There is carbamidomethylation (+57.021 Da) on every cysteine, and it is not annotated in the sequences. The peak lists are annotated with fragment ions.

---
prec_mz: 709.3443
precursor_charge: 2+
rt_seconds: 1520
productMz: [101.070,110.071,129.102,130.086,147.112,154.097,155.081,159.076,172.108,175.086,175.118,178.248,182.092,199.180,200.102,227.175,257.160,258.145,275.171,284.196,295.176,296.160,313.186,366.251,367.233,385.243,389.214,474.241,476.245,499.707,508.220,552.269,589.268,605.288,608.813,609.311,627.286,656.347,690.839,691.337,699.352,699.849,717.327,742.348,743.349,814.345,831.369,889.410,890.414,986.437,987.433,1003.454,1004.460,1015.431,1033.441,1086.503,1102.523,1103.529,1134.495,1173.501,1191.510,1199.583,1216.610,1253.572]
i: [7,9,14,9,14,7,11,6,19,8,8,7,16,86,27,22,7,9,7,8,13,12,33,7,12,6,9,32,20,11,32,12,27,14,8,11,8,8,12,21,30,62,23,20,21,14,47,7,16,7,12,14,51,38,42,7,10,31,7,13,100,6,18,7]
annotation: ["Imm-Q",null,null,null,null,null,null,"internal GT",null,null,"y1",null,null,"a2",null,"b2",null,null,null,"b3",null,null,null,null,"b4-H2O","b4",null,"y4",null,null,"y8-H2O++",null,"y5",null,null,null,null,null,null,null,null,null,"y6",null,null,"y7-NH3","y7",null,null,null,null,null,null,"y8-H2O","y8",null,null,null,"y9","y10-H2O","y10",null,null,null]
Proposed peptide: LIGTW[Oxidation]NQDNANR
Conf.: highly likely, 90%
Also possible: -
Modified residues: oxidation on W5; Chemical formula: C59H92N20O21; Explained intensity: 44%; Bond coverage: 8 of 11; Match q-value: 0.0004; Precursor neutral mass: 1416.674 Da; Order not fixed by the main ion series: N9-N11

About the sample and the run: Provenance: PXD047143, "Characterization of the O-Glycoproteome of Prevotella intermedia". Material from Prevotella intermedia ATCC 25611 = DSM 20706 was analysed. Experimental condition: strain: ATCC 25611. Proteolysis was carried out with trypsin. Spectrometer: Orbitrap Fusion Lumos.